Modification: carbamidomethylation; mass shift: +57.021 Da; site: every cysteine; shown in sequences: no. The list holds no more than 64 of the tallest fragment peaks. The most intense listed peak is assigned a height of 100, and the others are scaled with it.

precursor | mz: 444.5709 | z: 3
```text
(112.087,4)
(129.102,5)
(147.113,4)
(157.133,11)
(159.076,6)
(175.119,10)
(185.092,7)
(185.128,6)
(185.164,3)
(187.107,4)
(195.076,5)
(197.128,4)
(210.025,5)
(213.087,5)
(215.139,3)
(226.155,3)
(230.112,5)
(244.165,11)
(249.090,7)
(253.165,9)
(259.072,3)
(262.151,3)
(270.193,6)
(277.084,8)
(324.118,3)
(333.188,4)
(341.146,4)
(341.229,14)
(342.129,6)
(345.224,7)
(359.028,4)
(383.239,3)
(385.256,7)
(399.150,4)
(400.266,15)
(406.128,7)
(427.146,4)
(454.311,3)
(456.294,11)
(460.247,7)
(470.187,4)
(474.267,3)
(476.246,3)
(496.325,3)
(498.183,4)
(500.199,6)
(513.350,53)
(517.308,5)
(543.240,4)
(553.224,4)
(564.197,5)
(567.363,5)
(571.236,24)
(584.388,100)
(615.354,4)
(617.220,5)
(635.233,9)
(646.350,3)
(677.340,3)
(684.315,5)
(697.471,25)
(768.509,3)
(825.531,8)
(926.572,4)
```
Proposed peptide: M(ox)EETGALALRPK, probability 99%
Chemical formula: C56H98N16O19S
Mass error: -0.5 ppm
Backbone bonds with an ion: 10 of 11
Observed mass: 1330.691 Da
Marked peaks: 147.113: y1; 244.165: y2; 400.266: y3; 513.350: y4; 584.388: y5; 697.471: y6; 768.509: y7; 825.531: y8; 926.572: y9; 277.084: b2; 406.128: b3; 564.197: b5; 635.233: b6; 129.102: y1-18; 226.155: y2-18; 383.239: y3-17; 496.325: y4-17; 567.363: y5-17; 213.087: b2-64; 259.072: b2-18; 342.129: b3-64; 500.199: b5-64; 571.236: b6-64; 617.220: b6-18; 684.315: b7-64; 249.090: a2; 157.133: int AL-28; 159.076: int TG; 185.128: int AL; 230.112: int TGA; 270.193: int LR; 341.229: int ALR; 454.311: int LALR; 112.087: Imm-R-17

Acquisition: The sample derives from Synechococcus elongatus PCC 7942 = FACHB-805. The sample: strain: PCC 7942; material: cells; genotype: sucrose export strain (CscB-SPS); extract: streptavidin-enriched biotinylated proteins; comparison: RpaA-APEX2 bait versus parent strain without fusion. The peptides come from proteins digested with trypsin. The experiment used Q Exactive as its mass spectrometer. The peak lists were processed by MaxQuant, which moves fragments of known charge to their 1+ m/z.